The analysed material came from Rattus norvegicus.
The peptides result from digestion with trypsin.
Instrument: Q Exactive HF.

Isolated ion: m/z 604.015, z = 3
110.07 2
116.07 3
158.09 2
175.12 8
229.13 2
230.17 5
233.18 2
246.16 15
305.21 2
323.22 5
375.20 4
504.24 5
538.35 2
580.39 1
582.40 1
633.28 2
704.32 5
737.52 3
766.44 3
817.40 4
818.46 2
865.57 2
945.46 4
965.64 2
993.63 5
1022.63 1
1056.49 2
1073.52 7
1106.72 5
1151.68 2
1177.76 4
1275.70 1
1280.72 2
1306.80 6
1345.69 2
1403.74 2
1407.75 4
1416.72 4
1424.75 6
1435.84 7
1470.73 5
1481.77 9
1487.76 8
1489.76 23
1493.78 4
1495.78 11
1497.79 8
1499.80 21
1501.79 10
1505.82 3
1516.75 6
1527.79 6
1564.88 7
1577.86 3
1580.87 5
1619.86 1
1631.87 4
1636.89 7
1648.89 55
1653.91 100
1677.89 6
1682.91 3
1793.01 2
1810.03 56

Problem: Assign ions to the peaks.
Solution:
158.09,y(1)-NH3
175.12,y(1)
229.13,y(2)-NH3
246.16,y(2)
305.21,cleaved tag
375.20,y(3)
504.24,y(4)
633.28,y(5)
704.32,y(6)
737.52,b(1)
817.40,y(7)
818.46,b(9)(2+)
865.57,b(2)
945.46,y(8)
965.64,a(3)
993.63,b(3)
1056.49,y(9)-NH3
1073.52,y(9)
1106.72,b(4)
1177.76,b(5)
1306.80,b(6)
1435.84,b(7)
1564.88,b(8)
1810.03,precursor

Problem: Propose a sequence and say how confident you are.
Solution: [TMTpro]-K[TMTpro]QQLAEEEAR (confidence 99%)

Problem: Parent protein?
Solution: Inverted formin 2 (Inf2, A0ABK0LVR6), residues 988 to 997 (shared; other genes: 1).

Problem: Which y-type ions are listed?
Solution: y1, y2, y3, y4, y5, y6, y7, y8 and y9.

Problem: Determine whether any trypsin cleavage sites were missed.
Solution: 1 left uncut: after K1.